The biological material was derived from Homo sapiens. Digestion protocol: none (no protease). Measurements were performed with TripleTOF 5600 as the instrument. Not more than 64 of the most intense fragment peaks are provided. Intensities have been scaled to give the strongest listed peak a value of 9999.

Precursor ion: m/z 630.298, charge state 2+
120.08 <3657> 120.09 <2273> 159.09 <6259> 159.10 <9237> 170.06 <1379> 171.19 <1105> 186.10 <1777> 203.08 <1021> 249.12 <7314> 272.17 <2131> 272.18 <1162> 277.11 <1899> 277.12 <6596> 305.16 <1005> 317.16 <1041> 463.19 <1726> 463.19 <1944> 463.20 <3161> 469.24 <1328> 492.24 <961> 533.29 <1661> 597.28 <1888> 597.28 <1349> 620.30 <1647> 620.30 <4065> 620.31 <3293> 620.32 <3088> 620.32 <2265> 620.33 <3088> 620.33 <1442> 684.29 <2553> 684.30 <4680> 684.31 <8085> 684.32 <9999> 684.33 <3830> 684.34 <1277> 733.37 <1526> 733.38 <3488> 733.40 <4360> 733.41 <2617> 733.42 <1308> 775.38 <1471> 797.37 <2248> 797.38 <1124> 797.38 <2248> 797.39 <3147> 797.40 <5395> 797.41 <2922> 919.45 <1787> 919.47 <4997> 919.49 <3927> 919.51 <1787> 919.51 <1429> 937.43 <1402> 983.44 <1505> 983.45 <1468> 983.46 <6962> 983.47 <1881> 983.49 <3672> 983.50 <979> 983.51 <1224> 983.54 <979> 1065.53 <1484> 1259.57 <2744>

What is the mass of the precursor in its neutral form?
Neutral mass = 2 × (m/z − 1.00728) = 1258.581 Da.

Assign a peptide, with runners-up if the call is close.
1) FEWLSQM(ox)RF [0.99]

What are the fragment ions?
{"120.08": "immonium F", "159.09": "immonium W", "249.12": "a2", "277.11": "b2", "305.16": "y2-NH3", "463.19": "b3", "492.24": "y7++", "533.29": "y4-CH4SO", "597.28": "y4", "620.31": "y5-CH4SO", "684.31": "y5", "733.40": "y6-CH4SO", "797.40": "y6", "919.47": "y7-CH4SO", "983.47": "y7", "1259.57": "parent"}

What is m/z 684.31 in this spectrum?
At m/z 684.31 the ion is y5, which denotes the last 5 residues (SQMRF), charge 1+.

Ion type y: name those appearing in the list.
y4, y5, y6 and y7.

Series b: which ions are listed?
b2 and b3.